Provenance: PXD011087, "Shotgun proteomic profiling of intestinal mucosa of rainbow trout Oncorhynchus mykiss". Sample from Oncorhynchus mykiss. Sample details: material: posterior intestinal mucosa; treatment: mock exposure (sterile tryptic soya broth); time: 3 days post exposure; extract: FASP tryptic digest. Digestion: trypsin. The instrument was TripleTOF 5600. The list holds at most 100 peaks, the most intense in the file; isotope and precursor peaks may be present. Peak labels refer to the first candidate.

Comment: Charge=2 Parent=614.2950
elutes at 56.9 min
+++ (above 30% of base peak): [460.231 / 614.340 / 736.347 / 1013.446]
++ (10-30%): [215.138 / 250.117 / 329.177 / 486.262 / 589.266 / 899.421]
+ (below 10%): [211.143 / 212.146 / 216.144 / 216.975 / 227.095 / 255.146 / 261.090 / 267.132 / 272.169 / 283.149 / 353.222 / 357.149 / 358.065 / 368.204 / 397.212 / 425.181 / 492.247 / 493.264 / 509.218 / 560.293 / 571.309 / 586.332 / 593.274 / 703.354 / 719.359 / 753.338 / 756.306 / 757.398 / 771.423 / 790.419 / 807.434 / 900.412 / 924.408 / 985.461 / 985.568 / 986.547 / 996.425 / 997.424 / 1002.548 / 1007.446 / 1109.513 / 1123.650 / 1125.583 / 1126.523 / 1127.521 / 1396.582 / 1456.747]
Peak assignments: 272.169 y2 +PR, 460.231 y4 +GM, 589.266 y5 +E, 736.347 y6 +F, 899.421 y7 +Y, 1013.446 y8 +N, 1126.523 y9 +L, 215.138 b2 +TL, 329.177 b3 +N, 492.247 b4 +Y, 255.146 y2-NH3, 996.425 y8-NH3, 1109.513 y9-NH3, 425.181 internal NYF, 216.144 b2 M+1, 997.424 y8-NH3 M+1, 1127.521 y9 M+1
Best hit: TLNYFEGMPR - very strong
Modified residues: none | Calculated monoisotopic mass: 1226.5754 Da | Bond coverage: 7 of 9 | Precursor neutral mass: 1226.575 Da | Order taken from the database: G7-M8, P9-R10